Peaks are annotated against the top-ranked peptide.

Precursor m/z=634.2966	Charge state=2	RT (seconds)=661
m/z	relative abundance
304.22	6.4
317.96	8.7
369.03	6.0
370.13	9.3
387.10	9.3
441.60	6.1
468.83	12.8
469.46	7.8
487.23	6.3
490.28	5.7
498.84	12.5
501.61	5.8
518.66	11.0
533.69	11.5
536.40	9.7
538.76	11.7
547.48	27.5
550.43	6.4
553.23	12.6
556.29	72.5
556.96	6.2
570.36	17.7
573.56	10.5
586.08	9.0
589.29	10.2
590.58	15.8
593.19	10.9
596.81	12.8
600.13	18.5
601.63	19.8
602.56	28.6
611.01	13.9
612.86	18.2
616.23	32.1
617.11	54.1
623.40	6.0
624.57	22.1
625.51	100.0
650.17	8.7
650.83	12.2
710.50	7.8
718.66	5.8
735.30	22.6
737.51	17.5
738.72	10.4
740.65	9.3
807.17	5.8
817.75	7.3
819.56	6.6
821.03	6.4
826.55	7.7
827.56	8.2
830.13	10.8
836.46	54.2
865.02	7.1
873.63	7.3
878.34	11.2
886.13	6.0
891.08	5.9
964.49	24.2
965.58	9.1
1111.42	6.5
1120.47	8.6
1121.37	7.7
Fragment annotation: {"836.46": "y8", "964.49": "y9", "1111.42": "y10", "556.29": "y10(2+)", "304.22": "b3", "819.56": "y8-NH3", "735.30": "y7 or b7", "625.51": "p-H2O(2+)", "965.58": "y9 iso1"}
Top hit: GVM(ox)QTDSSGLEK
How sure: very strong
Lower-ranked matches: none
Modified residues: oxidation on M3; Calculated mass: 1266.5762 Da; Error: +1.9 ppm; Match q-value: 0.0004; From protein: Protein translocase subunit SecD (secD, A0ABY6HA86); Protein positions: 150-161; Protein's organism: Acetobacterium wieringae; Measured neutral mass: 1266.579 Da

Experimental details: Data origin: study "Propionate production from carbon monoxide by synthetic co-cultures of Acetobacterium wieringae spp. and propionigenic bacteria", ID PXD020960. The study's record names Acetobacterium wieringae and Anaerotignum neopropionicum DSM 3847. The sample: strain: Acetobacterium wieringae strain JM + Anaerotignum neopropionicum DSM 3847; material: cell pellet; treatment: carbon monoxide with 20 mM acetate; medium: basal medium with 1 mM formate, 0.1 g/L yeast extract, 20 mM acetate, CO/N2/CO2 (50:30:20) headspace; time: day 4; extract: SDS lysate, in-gel trypsin digest; fraction: gel slice 2. The proteins had been digested by trypsin. The instrument was LTQ Orbitrap, and the fragmentation method was CID. Fragment masses are of low resolution, good to about 0.5 m/z.